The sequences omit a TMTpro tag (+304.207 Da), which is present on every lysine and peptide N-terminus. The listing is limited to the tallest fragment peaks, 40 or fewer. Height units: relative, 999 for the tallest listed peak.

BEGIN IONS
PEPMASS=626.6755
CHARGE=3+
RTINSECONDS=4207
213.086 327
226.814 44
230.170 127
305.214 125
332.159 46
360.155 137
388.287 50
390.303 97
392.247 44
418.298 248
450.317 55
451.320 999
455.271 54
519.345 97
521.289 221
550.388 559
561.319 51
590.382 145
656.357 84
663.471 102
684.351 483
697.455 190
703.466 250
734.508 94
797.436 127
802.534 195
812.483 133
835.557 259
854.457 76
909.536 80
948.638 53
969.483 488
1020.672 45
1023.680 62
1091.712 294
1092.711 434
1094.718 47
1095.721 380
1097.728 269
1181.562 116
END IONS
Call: SEYLGDPDFVK
Probability: 0.99
Theoretical neutral mass: 1877.0068 Da
Explained intensity: 55%
Cleavages seen: 10 of 10
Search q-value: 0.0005
Neutral mass: 1877.005 Da
Order not fixed by the main ion series: none
Interpreted peaks: 451.320: y1; 550.388: y2; 969.483: b6; 684.351: b3; 213.086: int DP; 521.289: b2; 697.455: y3; 360.155: int PDF; 812.483: y4; 797.436: b4; 305.214: cleaved tag; 1181.562: b8; 656.357: a3; 909.536: y5; 854.457: b5; 455.271: y5++; 392.247: b1

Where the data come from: Protein digestion was performed with trypsin. Acquired on Orbitrap Fusion Lumos.